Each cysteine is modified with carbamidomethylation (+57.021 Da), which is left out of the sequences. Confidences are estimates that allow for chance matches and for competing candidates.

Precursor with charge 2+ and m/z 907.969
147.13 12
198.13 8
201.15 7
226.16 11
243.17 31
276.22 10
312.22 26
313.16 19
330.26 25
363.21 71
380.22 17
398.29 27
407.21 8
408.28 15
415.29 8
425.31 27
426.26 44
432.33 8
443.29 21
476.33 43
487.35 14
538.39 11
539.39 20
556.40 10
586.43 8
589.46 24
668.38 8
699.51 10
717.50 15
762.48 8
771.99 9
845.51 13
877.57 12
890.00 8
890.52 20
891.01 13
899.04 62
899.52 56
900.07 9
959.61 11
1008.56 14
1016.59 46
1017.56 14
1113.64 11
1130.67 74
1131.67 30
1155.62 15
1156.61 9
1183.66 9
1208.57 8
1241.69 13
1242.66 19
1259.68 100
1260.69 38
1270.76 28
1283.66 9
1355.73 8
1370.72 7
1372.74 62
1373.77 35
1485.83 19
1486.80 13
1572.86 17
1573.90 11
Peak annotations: 1259.68 y11, 1130.67 y10, 363.21 y3, 1372.74 y12, 899.04 precursor-H2O^2, 1016.59 y9, 426.26 b4-NH3, 476.33 y4, 1260.69 y11 13C, 1373.77 y12 13C, 243.17 b2, 1131.67 y10 13C, 425.31 b4-H2O, 312.22 b3-H2O, 330.26 b3, 589.46 y5, 443.29 b4, 539.39 b5-NH3, 1242.66 y11-NH3, 1485.83 y13, 1572.86 y14, 717.50 y6, 1017.56 y9 13C, 1241.69 y11-H2O, 1486.80 y13 13C, 845.51 y7, 147.13 y1, 1573.90 y14 13C, 1113.64 y10-NH3, 959.61 y8, 226.16 b2-NH3, 538.39 b5-H2O, 556.40 b5, 699.51 y6-H2O, 276.22 y2, 1355.73 y12-NH3, 415.29 a4, 668.38 b6-NH3, 1208.57 b11-H2O
Possible identities:
#1 QNSLLENGNQQLLSEK (0.99)
Molecular formula: C75H127N23O29
Intensity explained: 74%
Protein: Phosphoenolpyruvate phosphomutase (Nmar_0160, A9A1T5)
Neutral mass: 1813.923 Da
Order taken from the database: Q1-N2

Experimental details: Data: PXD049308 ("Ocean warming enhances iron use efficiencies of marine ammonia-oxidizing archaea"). The sample material stems from Nitrosopumilus maritimus SCM1. Recorded for this sample: strain: SCM1; material: whole cells; medium: trace metal clean medium with 1 mM ammonia. Proteins were proteolysed with trypsin. Acquisition was done on Orbitrap Fusion. Fragments were measured at unit resolution, so match them within 0.5 m/z.